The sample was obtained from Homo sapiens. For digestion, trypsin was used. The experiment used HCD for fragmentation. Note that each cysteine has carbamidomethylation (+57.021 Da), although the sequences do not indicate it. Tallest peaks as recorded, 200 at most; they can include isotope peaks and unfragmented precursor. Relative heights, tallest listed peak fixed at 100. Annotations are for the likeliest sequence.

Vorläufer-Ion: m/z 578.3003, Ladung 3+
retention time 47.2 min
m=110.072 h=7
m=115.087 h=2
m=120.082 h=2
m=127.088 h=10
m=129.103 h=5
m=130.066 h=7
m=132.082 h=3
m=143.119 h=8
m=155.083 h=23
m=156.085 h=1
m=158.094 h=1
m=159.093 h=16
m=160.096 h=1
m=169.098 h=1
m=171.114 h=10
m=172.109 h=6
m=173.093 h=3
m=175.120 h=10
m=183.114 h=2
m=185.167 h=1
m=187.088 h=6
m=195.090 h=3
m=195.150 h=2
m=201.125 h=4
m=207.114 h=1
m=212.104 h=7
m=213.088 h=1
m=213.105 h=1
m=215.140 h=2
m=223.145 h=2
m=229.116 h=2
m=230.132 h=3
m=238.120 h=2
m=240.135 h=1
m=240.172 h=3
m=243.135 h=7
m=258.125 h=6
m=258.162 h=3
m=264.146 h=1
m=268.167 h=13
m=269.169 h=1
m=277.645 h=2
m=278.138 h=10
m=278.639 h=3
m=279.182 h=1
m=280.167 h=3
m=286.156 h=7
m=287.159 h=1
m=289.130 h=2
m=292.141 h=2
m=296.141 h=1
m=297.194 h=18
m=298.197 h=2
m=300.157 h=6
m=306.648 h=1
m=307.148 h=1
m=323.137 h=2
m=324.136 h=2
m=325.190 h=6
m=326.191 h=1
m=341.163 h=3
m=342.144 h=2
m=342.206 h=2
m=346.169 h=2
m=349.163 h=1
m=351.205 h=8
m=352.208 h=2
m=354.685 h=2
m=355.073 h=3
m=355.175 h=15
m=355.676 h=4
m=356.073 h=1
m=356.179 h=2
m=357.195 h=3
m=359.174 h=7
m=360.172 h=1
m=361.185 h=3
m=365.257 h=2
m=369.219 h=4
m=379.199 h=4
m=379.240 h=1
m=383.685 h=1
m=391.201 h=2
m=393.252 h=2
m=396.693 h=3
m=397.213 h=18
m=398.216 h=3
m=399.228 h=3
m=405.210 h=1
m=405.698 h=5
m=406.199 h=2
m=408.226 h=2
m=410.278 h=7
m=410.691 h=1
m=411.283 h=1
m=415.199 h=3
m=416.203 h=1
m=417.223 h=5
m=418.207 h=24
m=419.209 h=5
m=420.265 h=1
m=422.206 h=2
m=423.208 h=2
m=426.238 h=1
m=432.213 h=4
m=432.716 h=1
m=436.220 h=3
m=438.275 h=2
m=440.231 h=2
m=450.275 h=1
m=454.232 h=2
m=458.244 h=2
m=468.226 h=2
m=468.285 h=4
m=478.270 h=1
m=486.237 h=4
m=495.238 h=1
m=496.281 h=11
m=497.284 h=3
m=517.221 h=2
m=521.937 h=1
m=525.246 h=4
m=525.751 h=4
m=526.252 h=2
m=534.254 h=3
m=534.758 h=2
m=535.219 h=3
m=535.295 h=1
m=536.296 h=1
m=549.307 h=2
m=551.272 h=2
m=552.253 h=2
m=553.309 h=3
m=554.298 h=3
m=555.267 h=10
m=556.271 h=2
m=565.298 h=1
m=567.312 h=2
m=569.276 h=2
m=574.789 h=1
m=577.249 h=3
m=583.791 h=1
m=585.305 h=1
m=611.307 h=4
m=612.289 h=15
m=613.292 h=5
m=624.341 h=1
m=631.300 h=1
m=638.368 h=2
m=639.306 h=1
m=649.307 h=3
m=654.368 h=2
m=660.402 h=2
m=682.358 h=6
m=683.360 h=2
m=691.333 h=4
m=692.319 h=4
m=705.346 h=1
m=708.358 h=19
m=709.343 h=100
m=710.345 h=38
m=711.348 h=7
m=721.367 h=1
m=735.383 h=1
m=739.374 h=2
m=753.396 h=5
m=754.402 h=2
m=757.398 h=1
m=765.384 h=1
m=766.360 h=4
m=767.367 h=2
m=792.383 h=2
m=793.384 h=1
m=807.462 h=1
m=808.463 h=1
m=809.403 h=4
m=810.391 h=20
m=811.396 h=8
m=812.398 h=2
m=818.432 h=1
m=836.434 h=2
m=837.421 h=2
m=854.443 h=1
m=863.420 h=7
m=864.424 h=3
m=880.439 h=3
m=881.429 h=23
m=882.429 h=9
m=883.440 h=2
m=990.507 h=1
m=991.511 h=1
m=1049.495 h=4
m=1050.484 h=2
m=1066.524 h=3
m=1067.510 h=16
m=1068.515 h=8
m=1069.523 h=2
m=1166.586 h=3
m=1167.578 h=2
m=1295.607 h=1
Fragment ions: 175.120 = y1+ +R; 361.185 = y3+ +GQ(deam); 418.207 = y4+ +G; 555.267 = y5+ +H; 278.138 = y5++; 612.289 = y6+ +G; 306.648 = y6++; 709.343 = y7+ +P; 355.175 = y7++; 810.391 = y8+ +T; 405.698 = y8++; 881.429 = y9+ +A; 1067.510 = y10+ +W; 534.254 = y10++; 1166.586 = y11+ +V; 583.791 = y11++; 171.114 = b2+ +LG; 268.167 = b3+ +P; 325.190 = b4+ +G; 438.275 = b5+ +L; 567.312 = b6+ +E; 158.094 = y1-NH3+; 692.319 = y7-NH3+; 792.383 = y8-H2O+; 396.693 = y8-H2O++; 863.420 = y9-H2O+; 432.213 = y9-H2O++; 1049.495 = y10-H2O+; 1050.484 = y10-NH3+; 574.789 = y11-H2O++; 639.306 = y12-H2O++; 420.265 = b5-H2O+; 549.307 = b6-H2O+; 143.119 = a2+; 240.172 = a3+; 297.194 = a4+; 410.278 = a5+; 127.088 = internal-GP-CO; 155.083 = internal-GP; 173.093 = internal-AT; 195.090 = internal-GH; 212.104 = internal-GPG; 215.140 = internal-LE-CO; 230.132 = internal-WA-CO; 243.135 = internal-LE; 258.125 = internal-WA; 258.162 = internal-VW-CO; 286.156 = internal-VW; 292.141 = internal-PGH; 300.157 = internal-GLE; 341.163 = internal-WAT-H2O; 342.206 = internal-LEV; 349.163 = internal-PGHG; 357.195 = internal-VWA; 359.174 = internal-WAT; 397.213 = internal-PGLE; 399.228 = internal-GLEV; 415.199 = internal-EVW; 458.244 = internal-VWAT; 486.237 = internal-EVWA; 496.281 = internal-PGLEV; 682.358 = internal-PGLEVW; 110.072 = Imm-H; 159.093 = Imm-W; 156.085 = internal-GP isotope; 160.096 = Imm-W isotope; 213.105 = internal-GPG isotope; 269.169 = b3+ isotope; 278.639 = y5++ isotope; 287.159 = internal-VW isotope; 298.197 = a4+ isotope; 307.148 = y6++ isotope; 326.191 = b4+ isotope; 355.676 = y7++ isotope; 356.179 = y7++ 2nd isotope; 398.216 = internal-PGLE isotope; 406.199 = y8++ isotope; 411.283 = a5+ isotope; 416.203 = internal-EVW isotope; 419.209 = y4+ isotope; 432.716 = y9-H2O++ isotope; 497.284 = internal-PGLEV isotope; 534.758 = y10++ isotope; 556.271 = y5+ isotope; 613.292 = y6+ isotope; 683.360 = internal-PGLEVW isotope; 710.345 = y7+ isotope; 711.348 = y7+ 2nd isotope; 793.384 = y8-H2O+ isotope; 811.396 = y8+ isotope; 812.398 = y8+ 2nd isotope; 864.424 = y9-H2O+ isotope; 882.429 = y9+ isotope; 883.440 = y9+ 2nd isotope; 1068.515 = y10+ isotope; 1069.523 = y10+ 2nd isotope
Interpretation: LGPGLEVWATPGHGGQ(deam)R, probability 0.99
Modified residues: deamidation on Q16; Calculated mass: 1731.8693 Da; Matched intensity: 72%; Bonds covered: 14 of 16; Protein: Metallo-beta-lactamase domain-containing protein 1 (MBLAC1, A4D2B0); Protein positions: 157-173; Taxon: Homo sapiens; Neutral mass: 1731.879 Da